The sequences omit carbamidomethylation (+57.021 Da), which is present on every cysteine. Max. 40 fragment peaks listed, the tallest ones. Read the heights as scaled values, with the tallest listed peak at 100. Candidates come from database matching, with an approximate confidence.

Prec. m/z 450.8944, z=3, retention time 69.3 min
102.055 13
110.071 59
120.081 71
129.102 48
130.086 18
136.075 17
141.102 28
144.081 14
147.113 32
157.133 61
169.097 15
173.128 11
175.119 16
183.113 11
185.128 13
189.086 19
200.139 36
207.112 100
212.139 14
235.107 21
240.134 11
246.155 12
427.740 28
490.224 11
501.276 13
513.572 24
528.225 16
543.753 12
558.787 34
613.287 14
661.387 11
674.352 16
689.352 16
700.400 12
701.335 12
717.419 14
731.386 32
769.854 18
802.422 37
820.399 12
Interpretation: SFDFHQLSLEK
How sure: confident
Molecular formula: C62H91N15O19 | Matched intensity: 46% | Bonds covered: 5 of 10 | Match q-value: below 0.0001
Fragment assignments: 102.055: imm(E), 110.071: imm(H), 120.081: imm(F), 129.102: y1-H2O, 130.086: y1-NH3, 147.113: y1, 207.112: a2, 235.107: b2, 427.740: y7++, 501.276: y8++, 558.787: y9++, 717.419: y6

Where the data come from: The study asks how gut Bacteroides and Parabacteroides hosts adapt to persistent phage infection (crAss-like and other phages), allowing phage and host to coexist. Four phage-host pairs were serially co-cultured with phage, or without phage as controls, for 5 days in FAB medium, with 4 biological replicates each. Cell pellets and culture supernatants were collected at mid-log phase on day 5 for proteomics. enzyme=trypsin. Data were collected with HCD fragmentation on Orbitrap Exploris 480.